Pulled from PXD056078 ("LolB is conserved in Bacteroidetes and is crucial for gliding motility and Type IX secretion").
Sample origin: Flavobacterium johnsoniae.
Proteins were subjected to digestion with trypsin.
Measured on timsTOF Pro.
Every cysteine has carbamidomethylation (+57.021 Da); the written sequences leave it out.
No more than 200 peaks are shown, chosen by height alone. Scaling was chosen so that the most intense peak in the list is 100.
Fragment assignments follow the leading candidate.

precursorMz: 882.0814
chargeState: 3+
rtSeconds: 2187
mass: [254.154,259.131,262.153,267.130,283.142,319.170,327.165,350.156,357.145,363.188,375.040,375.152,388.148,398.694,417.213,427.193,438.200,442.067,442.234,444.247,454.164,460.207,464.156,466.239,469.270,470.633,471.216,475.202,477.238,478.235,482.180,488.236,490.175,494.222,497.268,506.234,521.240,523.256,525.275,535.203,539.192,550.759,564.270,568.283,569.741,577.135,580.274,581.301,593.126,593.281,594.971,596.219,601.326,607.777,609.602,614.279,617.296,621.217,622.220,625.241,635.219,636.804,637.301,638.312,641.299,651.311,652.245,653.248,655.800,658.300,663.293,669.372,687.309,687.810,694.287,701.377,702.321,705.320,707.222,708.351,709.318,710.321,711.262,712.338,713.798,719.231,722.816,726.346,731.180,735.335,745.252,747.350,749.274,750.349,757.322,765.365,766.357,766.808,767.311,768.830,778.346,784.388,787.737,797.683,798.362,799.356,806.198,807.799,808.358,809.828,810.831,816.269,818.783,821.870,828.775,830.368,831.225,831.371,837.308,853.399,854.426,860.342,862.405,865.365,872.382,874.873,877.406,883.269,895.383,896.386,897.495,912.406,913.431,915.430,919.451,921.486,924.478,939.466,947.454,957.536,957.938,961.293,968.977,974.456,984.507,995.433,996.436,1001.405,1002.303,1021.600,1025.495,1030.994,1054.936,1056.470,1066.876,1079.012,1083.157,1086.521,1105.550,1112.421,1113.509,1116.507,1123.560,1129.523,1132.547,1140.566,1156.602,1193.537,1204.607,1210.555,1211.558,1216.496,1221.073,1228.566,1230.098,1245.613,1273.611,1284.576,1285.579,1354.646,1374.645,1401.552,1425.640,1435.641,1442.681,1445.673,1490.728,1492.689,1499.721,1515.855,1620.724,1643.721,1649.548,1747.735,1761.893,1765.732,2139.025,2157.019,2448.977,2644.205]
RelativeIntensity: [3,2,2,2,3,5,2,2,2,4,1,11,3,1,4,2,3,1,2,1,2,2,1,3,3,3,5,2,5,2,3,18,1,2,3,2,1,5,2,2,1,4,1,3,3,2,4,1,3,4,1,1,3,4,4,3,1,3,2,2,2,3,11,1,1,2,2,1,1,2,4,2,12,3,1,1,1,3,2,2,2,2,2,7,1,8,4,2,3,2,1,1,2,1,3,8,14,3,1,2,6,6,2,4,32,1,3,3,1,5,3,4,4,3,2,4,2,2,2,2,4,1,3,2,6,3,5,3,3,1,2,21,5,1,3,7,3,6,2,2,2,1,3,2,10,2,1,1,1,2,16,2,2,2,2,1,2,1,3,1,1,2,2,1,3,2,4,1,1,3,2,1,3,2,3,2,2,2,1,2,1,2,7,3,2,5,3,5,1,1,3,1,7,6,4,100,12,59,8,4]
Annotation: y3 = 363.188, y4 = 477.238, y7 = 798.362, y8 = 912.406, y9 = 1025.495, y11 = 1210.555, y12++ = 687.309, y20 = 2157.019, y20++ = 1079.012, y23++ = 1228.566, b4 = 375.152, b5 = 488.236, b10 = 984.507, b12 = 1156.602, y4-NH3 = 460.207, y8-NH3 = 895.383, y10-H2O++ = 568.283, y11-NH3 = 1193.537, y15-NH3 = 1643.721, y15-H2O++ = 821.870, y18-NH3++ = 957.938, y20-H2O = 2139.025, b4-H2O = 357.145, b9-H2O = 853.399, int(PQT) = 327.165, y12++ isotope = 687.810, y8-NH3 isotope = 896.386, y11 isotope = 1211.558
Ranked matches: {"TSADIPQTGITADYGQINSAYNDTK": "90%"}
Chemical formula: C112H174N30O44
Calculated mass: 2643.2300 Da
Share of listed intensity explained: 30%
Bond coverage: 12 of 24
Protein: Cobalt-zinc-cadmium resistance protein CzcA (SAMN05444388_1253, A0A1M6Y2J2)
Species: Flavobacterium johnsoniae
Observed mass: 2643.222 Da
Order not fixed by the main ion series: T1-S2, A3-D4, P6-I10, T11-A12, G15-Q16, S19-Y21, D23-K25